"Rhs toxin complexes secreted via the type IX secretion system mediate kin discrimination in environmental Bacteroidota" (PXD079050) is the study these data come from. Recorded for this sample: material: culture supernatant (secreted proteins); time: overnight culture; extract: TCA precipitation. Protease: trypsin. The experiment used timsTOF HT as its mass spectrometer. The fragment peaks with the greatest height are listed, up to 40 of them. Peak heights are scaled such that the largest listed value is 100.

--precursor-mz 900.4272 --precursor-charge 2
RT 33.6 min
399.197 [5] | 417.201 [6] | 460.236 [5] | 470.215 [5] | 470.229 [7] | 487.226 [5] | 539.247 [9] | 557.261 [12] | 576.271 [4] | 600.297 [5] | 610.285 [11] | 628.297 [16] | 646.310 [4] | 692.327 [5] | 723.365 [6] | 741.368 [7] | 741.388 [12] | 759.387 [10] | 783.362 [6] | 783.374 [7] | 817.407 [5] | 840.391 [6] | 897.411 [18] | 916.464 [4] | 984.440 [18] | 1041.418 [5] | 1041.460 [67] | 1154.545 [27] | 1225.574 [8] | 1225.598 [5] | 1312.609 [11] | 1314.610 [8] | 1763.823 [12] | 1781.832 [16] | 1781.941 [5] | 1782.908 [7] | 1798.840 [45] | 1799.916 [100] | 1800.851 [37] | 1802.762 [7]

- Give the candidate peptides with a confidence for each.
  ESSLASALGSGGTNTYER - 0.99

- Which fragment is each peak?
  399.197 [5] [unassigned] | 417.201 [6] [b4] | 460.236 [5] [unassigned] | 470.215 [5] [unassigned] | 470.229 [7] [b5-18] | 487.226 [5] [unassigned] | 539.247 [9] [unassigned] | 557.261 [12] [b6-18] | 576.271 [4] [unassigned] | 600.297 [5] [unassigned] | 610.285 [11] [unassigned] | 628.297 [16] [b7-18] | 646.310 [4] [b7] | 692.327 [5] [y14^2] | 723.365 [6] [unassigned] | 741.368 [7] [b8-18] | 741.388 [12] [unassigned] | 759.387 [10] [b8] | 783.362 [6] [y6] | 783.374 [7] [y16-18^2] | 817.407 [5] [unassigned] | 840.391 [6] [y7] | 897.411 [18] [y8] | 916.464 [4] [unassigned] | 984.440 [18] [y9] | 1041.418 [5] [unassigned] | 1041.460 [67] [y10] | 1154.545 [27] [y11] | 1225.574 [8] [y12] | 1225.598 [5] [unassigned] | 1312.609 [11] [y13] | 1314.610 [8] [unassigned] | 1763.823 [12] [unassigned] | 1781.832 [16] [unassigned] | 1781.941 [5] [unassigned] | 1782.908 [7] [unassigned] | 1798.840 [45] [unassigned] | 1799.916 [100] [unassigned] | 1800.851 [37] [unassigned] | 1802.762 [7] [unassigned]

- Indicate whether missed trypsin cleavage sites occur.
  No, none.